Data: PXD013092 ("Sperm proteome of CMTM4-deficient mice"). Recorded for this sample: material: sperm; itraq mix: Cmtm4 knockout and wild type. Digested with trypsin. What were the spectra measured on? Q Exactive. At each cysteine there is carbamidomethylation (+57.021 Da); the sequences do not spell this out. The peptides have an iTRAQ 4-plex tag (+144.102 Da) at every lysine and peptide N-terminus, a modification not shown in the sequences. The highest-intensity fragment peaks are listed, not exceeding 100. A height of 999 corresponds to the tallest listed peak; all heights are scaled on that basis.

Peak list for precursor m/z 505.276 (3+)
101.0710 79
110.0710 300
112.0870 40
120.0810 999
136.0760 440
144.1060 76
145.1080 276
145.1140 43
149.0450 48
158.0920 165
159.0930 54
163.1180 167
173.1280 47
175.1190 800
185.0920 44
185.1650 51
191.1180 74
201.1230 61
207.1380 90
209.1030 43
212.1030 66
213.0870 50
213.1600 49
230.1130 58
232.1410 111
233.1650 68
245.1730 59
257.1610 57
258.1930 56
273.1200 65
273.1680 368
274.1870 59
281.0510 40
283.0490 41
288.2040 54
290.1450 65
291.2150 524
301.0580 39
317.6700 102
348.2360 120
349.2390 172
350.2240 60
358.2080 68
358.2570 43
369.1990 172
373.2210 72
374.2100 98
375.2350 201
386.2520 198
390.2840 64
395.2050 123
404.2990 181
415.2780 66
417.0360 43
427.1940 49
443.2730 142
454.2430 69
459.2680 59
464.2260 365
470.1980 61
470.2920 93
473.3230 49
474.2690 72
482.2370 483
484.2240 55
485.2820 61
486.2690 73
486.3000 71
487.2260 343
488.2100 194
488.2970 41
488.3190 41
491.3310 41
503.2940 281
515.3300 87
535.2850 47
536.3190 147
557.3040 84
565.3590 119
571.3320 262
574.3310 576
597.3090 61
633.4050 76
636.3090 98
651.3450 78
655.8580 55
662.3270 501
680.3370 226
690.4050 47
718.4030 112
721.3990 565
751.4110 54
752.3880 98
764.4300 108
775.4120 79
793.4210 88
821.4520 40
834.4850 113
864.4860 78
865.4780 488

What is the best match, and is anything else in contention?
SYSPTLFAQTVR 0.99

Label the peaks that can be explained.
  175.12 y1
  274.19 y2
  375.24 y3
  503.29 y4
  574.33 y5
  721.40 y6
  834.49 y7
  232.14 b1
  395.21 b2
  482.24 b3
  680.34 b5
  793.42 b6
  158.09 y1-NH3
  257.16 y2-NH3
  358.21 y3-NH3
  485.28 y4-H2O
  486.27 y4-NH3
  557.30 y5-NH3
  459.27 y8-H2O++
  464.23 b3-H2O
  662.33 b5-H2O
  775.41 b6-H2O
  454.24 a3
  173.13 internal TV-CO
  185.09 internal SP
  201.12 internal TV
  212.10 internal QT-H2O
  230.11 internal QT
  101.07 immonium Q
  112.09 immonium R-NH3
  120.08 immonium F
  136.08 immonium Y
  145.11 intact tag